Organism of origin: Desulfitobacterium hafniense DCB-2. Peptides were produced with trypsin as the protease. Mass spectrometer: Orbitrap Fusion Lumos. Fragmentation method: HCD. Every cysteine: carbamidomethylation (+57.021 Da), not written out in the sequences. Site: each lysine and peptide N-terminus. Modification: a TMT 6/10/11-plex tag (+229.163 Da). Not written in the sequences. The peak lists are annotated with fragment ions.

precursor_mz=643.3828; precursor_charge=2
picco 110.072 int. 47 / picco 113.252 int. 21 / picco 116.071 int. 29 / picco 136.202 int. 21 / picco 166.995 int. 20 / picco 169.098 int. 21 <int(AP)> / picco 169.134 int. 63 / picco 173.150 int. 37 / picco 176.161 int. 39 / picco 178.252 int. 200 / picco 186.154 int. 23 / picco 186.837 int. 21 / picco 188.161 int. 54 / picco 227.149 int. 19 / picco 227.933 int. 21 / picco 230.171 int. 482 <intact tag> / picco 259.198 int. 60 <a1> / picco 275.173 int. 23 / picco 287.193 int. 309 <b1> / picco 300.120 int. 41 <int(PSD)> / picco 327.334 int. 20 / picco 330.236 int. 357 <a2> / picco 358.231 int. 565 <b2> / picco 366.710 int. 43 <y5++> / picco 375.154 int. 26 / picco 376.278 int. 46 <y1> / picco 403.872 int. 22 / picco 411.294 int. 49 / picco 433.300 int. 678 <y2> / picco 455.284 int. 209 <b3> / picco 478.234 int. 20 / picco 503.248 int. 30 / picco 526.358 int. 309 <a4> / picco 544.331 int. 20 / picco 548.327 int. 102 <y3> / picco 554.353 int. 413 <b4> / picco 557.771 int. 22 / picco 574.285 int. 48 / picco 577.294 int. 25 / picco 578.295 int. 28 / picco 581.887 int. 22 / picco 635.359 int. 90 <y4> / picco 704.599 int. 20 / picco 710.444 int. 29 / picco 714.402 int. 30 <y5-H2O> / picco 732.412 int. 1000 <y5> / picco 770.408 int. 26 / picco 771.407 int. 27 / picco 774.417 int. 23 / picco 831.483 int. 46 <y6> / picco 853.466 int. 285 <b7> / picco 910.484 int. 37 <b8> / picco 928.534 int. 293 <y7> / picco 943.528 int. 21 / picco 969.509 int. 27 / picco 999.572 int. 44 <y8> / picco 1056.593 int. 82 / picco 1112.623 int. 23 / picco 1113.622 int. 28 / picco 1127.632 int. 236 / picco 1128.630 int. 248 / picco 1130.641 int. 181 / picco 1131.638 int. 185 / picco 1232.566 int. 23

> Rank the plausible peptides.
GAPVPSDGK
Reliability: very high

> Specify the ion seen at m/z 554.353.
The signal at m/z 554.353 corresponds to b4, namely the first 4 residues (GAPV), charge 1+.

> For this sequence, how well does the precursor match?
Theoretical m/z = 643.3794, thus error = +5.2 ppm.

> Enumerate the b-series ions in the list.
b1, b2, b3, b4, b7 and b8.

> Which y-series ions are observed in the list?
y1, y2, y3, y4, y5, y6, y7 and y8.